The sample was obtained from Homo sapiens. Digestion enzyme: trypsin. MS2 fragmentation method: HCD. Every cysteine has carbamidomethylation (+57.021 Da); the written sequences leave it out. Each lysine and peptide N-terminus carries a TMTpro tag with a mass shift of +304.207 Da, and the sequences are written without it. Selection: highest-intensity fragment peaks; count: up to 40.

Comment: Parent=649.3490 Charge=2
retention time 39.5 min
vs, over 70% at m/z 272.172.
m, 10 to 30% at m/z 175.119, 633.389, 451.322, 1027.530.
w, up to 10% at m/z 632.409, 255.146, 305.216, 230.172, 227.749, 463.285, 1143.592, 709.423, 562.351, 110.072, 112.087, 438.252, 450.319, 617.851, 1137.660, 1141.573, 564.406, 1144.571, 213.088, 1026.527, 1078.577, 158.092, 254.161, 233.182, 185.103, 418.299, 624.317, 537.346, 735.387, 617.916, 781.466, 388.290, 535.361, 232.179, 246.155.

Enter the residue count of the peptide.
9 residues in total.

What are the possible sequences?
GTVFAMDPR (very strong)

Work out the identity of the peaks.
y2 272.172, y1 175.119, y2-NH3 255.146, cleaved tag 305.216, b2 463.285, b4 709.423, b3 562.351, imm. R-NH3 112.087, int DP 213.088, b7 1026.527, y1-NH3 158.092, y2-H2O 254.161

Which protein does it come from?
Transcriptional activator GLI3 (GLI3, P10071), residues 106 to 114.